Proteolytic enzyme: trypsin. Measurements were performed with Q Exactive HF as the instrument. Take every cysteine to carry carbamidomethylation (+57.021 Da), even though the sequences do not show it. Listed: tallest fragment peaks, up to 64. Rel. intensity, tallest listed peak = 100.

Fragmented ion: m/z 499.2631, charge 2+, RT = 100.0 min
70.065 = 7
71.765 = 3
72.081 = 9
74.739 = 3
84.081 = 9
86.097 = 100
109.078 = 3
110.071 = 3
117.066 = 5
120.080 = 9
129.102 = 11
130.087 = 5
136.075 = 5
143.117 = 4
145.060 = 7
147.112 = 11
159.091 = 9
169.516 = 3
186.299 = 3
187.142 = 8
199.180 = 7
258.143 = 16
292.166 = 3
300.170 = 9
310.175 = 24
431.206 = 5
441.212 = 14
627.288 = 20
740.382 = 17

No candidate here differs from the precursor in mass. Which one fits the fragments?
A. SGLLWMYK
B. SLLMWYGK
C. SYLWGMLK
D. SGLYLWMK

Candidate A. b and y ion matches: 7 for A, 1 for B, 1 for C and 4 for D.

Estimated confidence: very strong
Labelled peaks:
- 84.08: imm K-NH3
- 86.10: imm L/I
- 117.07: a2
- 129.10: y1-H2O
- 130.09: y1-NH3
- 136.08: imm Y
- 145.06: b2
- 147.11: y1
- 159.09: imm W
- 258.14: b3
- 292.17: y2-H2O
- 300.17: int(LW)
- 310.18: y2
- 431.21: int(LWM)
- 441.21: y3
- 627.29: y4
- 740.38: y5